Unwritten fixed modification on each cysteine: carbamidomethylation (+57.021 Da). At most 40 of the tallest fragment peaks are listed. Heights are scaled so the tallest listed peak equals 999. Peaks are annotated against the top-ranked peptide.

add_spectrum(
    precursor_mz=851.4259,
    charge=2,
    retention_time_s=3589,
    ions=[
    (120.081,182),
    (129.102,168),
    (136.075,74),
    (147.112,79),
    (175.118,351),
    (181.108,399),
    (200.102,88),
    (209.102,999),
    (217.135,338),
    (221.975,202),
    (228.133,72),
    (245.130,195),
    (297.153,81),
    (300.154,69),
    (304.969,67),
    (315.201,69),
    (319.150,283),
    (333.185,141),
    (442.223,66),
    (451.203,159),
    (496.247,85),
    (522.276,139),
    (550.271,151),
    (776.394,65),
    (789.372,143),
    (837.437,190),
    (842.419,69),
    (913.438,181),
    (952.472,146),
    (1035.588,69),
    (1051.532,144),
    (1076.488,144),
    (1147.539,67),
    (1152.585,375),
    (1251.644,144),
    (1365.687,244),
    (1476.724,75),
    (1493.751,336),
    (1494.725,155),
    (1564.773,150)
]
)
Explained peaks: 136.08 Imm-Y, 175.12 y1, 181.11 a2, 200.10 internal-AQ, 209.10 b2, 319.15 b3-H2O, 451.20 b4, 496.25 y4, 522.28 a5, 550.27 b5, 837.44 y7, 842.42 prec-H2O^2, 952.47 y8, 1051.53 y9, 1076.49 b10-NH3, 1152.59 y10, 1251.64 y11, 1365.69 y12, 1476.72 y13-NH3, 1493.75 y13, 1564.77 y14
Call: HAQNVTVDEVISAYR - very strong
Mods: none | Molecular formula: C73H116N22O25 | Theoretical neutral mass: 1700.8482 Da | Mass error: -6.4 ppm | Explained intensity: 66% | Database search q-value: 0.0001 | Source protein: Protein phosphatase 1 regulatory subunit 37 (Ppp1r37, Q8BKR5) | Residues: 73-87 | Order not fixed by the main ion series: E9-I11, S12-Y14

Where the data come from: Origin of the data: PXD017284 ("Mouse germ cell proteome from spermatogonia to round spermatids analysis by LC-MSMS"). Sample species: Mus musculus. The protein sample was treated with trypsin for digestion. How were the spectra acquired? On Q Exactive HF, using HCD.